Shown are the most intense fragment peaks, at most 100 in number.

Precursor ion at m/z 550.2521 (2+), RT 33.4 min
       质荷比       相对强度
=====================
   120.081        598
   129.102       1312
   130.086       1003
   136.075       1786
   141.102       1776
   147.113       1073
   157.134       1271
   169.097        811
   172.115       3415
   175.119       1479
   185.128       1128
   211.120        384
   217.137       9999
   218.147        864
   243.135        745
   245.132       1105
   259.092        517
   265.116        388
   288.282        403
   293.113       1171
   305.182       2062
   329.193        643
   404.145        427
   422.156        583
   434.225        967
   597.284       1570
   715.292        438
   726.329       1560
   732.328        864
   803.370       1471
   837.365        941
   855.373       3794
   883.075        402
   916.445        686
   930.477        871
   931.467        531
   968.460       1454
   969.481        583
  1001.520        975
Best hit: MLEEYESAK (99%)
PTMs: none
Elemental formula: C47H74N10O18S
Precursor error: -0.6 ppm
Bond coverage: 8 of 8
Protein: 3-oxoacyl-[acyl-carrier-protein] synthase 2 (fabF, Q1LKM3)
Protein positions: 240-248
Organism: Cupriavidus metallidurans
Measured neutral mass: 1098.490 Da
Order taken from the database: none
Fragment ions: y_1-H2O 129.10; y_1-NH3 130.09; Imm-Y 136.08; y_1 147.11; a_2 217.14; y_2 218.15; internal LE 243.14; b_2 245.13; internal EE 259.09; internal EY-CO 265.12; internal EY 293.11; y_3 305.18; internal EEY-H2O 404.15; internal EEY 422.16; y_4 434.23; y_5 597.28; y_6 726.33; y_7-H2O 837.37; y_7 855.37; y_8 968.46

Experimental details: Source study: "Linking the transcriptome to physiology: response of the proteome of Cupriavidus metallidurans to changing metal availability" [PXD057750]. The sample is from Cupriavidus metallidurans CH34. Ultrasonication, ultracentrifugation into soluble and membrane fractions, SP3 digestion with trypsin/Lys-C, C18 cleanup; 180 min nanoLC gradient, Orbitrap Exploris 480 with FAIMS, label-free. Experimental condition: medium: Tris-buffered mineral salt medium with sodium gluconate. Digestion of the proteins employed trypsin. Acquired on Orbitrap Exploris 480 with HCD.